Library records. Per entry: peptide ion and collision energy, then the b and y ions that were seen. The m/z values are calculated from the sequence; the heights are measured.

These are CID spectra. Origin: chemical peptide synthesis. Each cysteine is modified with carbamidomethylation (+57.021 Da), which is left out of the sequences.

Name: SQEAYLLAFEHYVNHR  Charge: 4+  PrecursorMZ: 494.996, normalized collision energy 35
156.593 -> I=1 y2^2+
175.119 -> I=1 y1
213.614 -> I=1 y3^2+
216.098 -> I=6 b2
230.122 -> I=1 y5^3+
263.148 -> I=1 y4^2+
275.809 -> I=1 y6^3+
312.178 -> I=1 y2
344.680 -> I=1 y5^2+
345.140 -> I=1 b3
367.846 -> I=3 y8^3+
391.525 -> I=14 y9^3+
413.209 -> I=2 y6^2+
416.178 -> I=3 b4
426.221 -> I=2 y3
429.219 -> I=29 y10^3+
466.914 -> I=7 y11^3+
477.731 -> I=8 y7^2+
521.269 -> I=3 y12^3+
525.289 -> I=1 y4
544.948 -> I=5 y13^3+
551.265 -> I=30 y8^2+
579.241 -> I=14 b5
586.783 -> I=100 y9^2+
587.962 -> I=36 y14^3+
601.621 -> I=1 b15^3+
630.648 -> I=1 y15^3+
643.325 -> I=58 y10^2+
645.312 -> I=1 b11^2+
688.353 -> I=1 y5
692.325 -> I=26 b6
699.867 -> I=8 y11^2+
726.843 -> I=1 b12^2+
776.378 -> I=1 b13^2+
781.399 -> I=2 y12^2+
805.409 -> I=6 b7
816.918 -> I=1 y13^2+
825.411 -> I=1 y6
876.446 -> I=1 b8
954.454 -> I=1 y7
1023.515 -> I=1 b9

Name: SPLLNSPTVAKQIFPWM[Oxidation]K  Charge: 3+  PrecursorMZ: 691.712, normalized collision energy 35
289.144 -> I=1 y4^2+
294.148 -> I=1 y2
298.176 -> I=9 b3
362.678 -> I=1 y5^2+
411.260 -> I=8 b4
419.220 -> I=1 y6^2+
480.228 -> I=1 y3
483.249 -> I=1 y7^2+
525.303 -> I=4 b5
547.297 -> I=2 y8^2+
577.280 -> I=15 y4
582.815 -> I=3 y9^2+
612.335 -> I=2 b6
618.851 -> I=5 b12^2+
632.350 -> I=2 y10^2+
675.393 -> I=8 b13^2+
682.873 -> I=6 y11^2+
709.388 -> I=1 b7
724.349 -> I=11 y5
731.400 -> I=6 y12^2+
748.927 -> I=2 b14^2+
774.916 -> I=22 y13^2+
797.454 -> I=1 b15^2+
810.436 -> I=1 b8
831.937 -> I=100 y14^2+
837.433 -> I=6 y6
888.479 -> I=57 y15^2+
890.493 -> I=2 b16^2+
909.504 -> I=2 b9
964.011 -> I=4 b17^2+
965.491 -> I=5 y7
980.541 -> I=3 b10
993.548 -> I=1 y17^2+
1093.586 -> I=1 y8
1108.636 -> I=3 b11
1164.623 -> I=1 y9
1236.695 -> I=1 b12
1263.692 -> I=1 y10
1349.779 -> I=1 b13
1364.740 -> I=1 y11
1496.847 -> I=1 b14
1593.900 -> I=1 b15

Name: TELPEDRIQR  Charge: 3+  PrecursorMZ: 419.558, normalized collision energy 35
175.119 -> I=1 y1
208.634 -> I=1 y3^2+
231.098 -> I=39 b2
286.685 -> I=1 y4^2+
303.178 -> I=1 y2
344.182 -> I=20 b3
344.198 -> I=20 y5^2+
408.720 -> I=1 y6^2+
416.262 -> I=1 y3
441.234 -> I=1 b4
457.246 -> I=59 y7^2+
477.748 -> I=1 b8^2+
513.788 -> I=100 y8^2+
570.277 -> I=2 b5
572.363 -> I=1 y4
578.309 -> I=9 y9^2+
685.304 -> I=1 b6
687.390 -> I=1 y5

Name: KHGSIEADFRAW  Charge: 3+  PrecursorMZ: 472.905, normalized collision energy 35
162.095 -> I=1 b3^2+
205.097 -> I=19 y1
216.621 -> I=1 y3^2+
262.153 -> I=10 b5^2+
266.161 -> I=9 b2
276.134 -> I=12 y2
290.156 -> I=11 y4^2+
323.183 -> I=3 b3
326.674 -> I=71 b6^2+
347.669 -> I=32 y5^2+
362.193 -> I=80 b7^2+
383.188 -> I=39 y6^2+
419.706 -> I=70 b8^2+
432.235 -> I=34 y3
447.709 -> I=6 y7^2+
493.241 -> I=11 b9^2+
504.251 -> I=4 y8^2+
523.299 -> I=27 b5
547.767 -> I=1 y9^2+
571.291 -> I=11 b10^2+
576.278 -> I=6 y10^2+
579.304 -> I=100 y4
606.810 -> I=56 b11^2+
644.807 -> I=12 y11^2+
652.341 -> I=39 b6
694.331 -> I=100 y5
723.378 -> I=13 b7
765.368 -> I=84 y6
838.405 -> I=7 b8
894.410 -> I=8 y7
1007.495 -> I=1 y8
1094.526 -> I=1 y9
1151.548 -> I=1 y10

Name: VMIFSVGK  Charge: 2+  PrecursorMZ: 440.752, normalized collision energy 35
147.113 -> I=1 y1
204.134 -> I=3 y2
231.116 -> I=31 b2
269.155 -> I=1 y5^2+
303.203 -> I=1 y3
325.697 -> I=2 y6^2+
344.200 -> I=6 b3
390.235 -> I=4 y4
391.217 -> I=2 y7^2+
491.269 -> I=1 b4
537.303 -> I=22 y5
578.301 -> I=1 b5
650.387 -> I=100 y6
677.369 -> I=1 b6
734.391 -> I=1 b7
781.428 -> I=6 y7

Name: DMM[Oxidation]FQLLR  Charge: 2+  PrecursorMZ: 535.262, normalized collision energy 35
175.119 -> I=24 y1
247.075 -> I=9 b2
265.176 -> I=1 y4^2+
288.203 -> I=45 y2
394.110 -> I=37 b3
401.287 -> I=47 y3
412.228 -> I=46 y6^2+
477.749 -> I=18 y7^2+
529.346 -> I=41 y4
541.179 -> I=4 b4
669.237 -> I=18 b5
676.414 -> I=100 y5
782.321 -> I=34 b6
823.449 -> I=55 y6
895.405 -> I=41 b7
954.490 -> I=1 y7

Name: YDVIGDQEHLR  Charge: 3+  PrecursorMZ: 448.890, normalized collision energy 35
175.119 -> I=1 y1
213.135 -> I=1 y3^2+
277.656 -> I=1 y4^2+
279.098 -> I=32 b2
288.203 -> I=1 y2
341.685 -> I=2 y5^2+
378.166 -> I=16 b3
399.199 -> I=3 y6^2+
425.262 -> I=1 y3
427.709 -> I=35 y7^2+
484.251 -> I=36 y8^2+
491.250 -> I=4 b4
529.233 -> I=1 b9^2+
533.786 -> I=100 y9^2+
548.271 -> I=1 b5
554.305 -> I=1 y4
585.775 -> I=1 b10^2+
591.299 -> I=21 y10^2+
663.298 -> I=1 b6
682.363 -> I=1 y5
797.390 -> I=1 y6
854.411 -> I=2 y7
967.496 -> I=1 y8

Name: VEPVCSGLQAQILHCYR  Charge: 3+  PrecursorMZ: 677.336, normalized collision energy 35
229.118 -> I=65 b2
318.140 -> I=2 y4^2+
326.171 -> I=3 b3
338.182 -> I=2 y2
374.682 -> I=6 y5^2+
425.239 -> I=7 b4
431.224 -> I=22 y6^2+
495.253 -> I=7 y7^2+
498.213 -> I=9 y3
530.771 -> I=5 y8^2+
585.270 -> I=64 b5
594.801 -> I=100 y9^2+
635.272 -> I=16 y4
651.343 -> I=10 y10^2+
679.854 -> I=2 y11^2+
723.370 -> I=40 y12^2+
729.324 -> I=2 b7
748.356 -> I=10 y5
766.898 -> I=2 b14^2+
842.408 -> I=5 b8
861.440 -> I=42 y6
928.445 -> I=4 b16^2+
965.967 -> I=3 y16^2+
989.499 -> I=8 y7
1041.503 -> I=5 b10
1060.536 -> I=1 y8
1169.562 -> I=6 b11
1188.594 -> I=5 y9
1282.646 -> I=1 b12
1395.730 -> I=1 b13